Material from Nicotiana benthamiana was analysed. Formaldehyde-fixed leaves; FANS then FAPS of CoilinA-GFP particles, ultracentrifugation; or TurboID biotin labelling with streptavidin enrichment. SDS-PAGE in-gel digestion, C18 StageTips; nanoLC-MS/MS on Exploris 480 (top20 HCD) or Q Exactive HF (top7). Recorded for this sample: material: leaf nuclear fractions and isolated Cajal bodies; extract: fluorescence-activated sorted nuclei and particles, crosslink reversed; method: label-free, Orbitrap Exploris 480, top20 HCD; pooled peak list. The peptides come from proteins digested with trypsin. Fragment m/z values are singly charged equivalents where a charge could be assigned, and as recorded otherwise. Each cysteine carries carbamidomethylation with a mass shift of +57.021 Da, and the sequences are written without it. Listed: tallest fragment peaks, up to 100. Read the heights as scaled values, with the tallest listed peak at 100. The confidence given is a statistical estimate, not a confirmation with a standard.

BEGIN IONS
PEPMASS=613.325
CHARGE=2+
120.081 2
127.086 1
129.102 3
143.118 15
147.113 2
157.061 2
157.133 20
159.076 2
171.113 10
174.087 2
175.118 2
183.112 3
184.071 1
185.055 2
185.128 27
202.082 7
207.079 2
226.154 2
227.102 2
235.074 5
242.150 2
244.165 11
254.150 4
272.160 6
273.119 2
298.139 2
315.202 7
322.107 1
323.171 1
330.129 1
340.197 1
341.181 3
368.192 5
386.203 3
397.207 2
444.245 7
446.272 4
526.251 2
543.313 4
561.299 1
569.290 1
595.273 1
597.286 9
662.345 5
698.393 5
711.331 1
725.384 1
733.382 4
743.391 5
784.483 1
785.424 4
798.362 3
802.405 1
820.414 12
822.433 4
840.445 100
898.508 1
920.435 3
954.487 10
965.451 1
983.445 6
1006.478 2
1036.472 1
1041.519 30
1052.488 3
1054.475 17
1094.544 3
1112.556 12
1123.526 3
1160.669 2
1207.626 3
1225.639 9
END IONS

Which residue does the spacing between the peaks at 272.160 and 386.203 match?
The gap amounts to 114.043; the matching residue is asparagine (N) at residue mass 114.043.

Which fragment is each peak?
147.113: y1 +K
244.165: y2 +P
315.202: y3 +A
444.245: y4 +E
543.313: y5 +V
743.391: y7 +EA
840.445: y8 +P
954.487: y9 +N
1041.519: y10 +S
1112.556: y11 +A
185.128: b2 +IA
272.160: b3 +S
386.203: b4 +N
129.102: y1-H2O
226.154: y2-H2O
725.384: y7-H2O
822.433: y8-H2O
1094.544: y11-H2O
254.150: b3-H2O
368.192: b4-H2O
595.273: b6-NH3
965.451: b10-NH3
157.133: a2
1225.639: precursor
143.118: internal AV-CO
159.076: internal AS
171.113: internal AV
174.087: internal SN-CO
184.071: internal SN-H2O
202.082: internal SN
227.102: internal PE
273.119: internal ASN
298.139: internal PEA
397.207: internal PEAV
526.251: internal PEAVE
597.286: internal PEAVEA

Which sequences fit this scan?
#1 IASNPEAVEAPK - 0.99